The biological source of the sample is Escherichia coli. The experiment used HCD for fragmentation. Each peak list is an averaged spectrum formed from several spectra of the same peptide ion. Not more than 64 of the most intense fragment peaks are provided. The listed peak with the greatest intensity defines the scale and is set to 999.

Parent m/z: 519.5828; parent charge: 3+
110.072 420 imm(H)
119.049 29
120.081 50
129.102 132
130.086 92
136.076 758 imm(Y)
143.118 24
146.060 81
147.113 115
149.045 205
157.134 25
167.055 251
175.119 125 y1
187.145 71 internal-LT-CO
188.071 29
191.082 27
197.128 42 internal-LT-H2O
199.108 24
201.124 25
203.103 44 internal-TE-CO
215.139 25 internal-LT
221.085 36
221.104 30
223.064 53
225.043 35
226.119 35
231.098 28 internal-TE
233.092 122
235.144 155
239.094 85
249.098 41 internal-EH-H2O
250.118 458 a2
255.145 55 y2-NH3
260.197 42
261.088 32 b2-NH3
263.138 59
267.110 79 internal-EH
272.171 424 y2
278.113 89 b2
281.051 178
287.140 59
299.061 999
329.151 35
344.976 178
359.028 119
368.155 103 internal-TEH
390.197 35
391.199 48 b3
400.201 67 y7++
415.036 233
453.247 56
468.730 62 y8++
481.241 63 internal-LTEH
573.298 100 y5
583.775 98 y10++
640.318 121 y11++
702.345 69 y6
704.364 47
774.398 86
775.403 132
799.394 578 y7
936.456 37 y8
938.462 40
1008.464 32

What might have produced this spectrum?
{"NYLTEHPEATEPR": "99%"}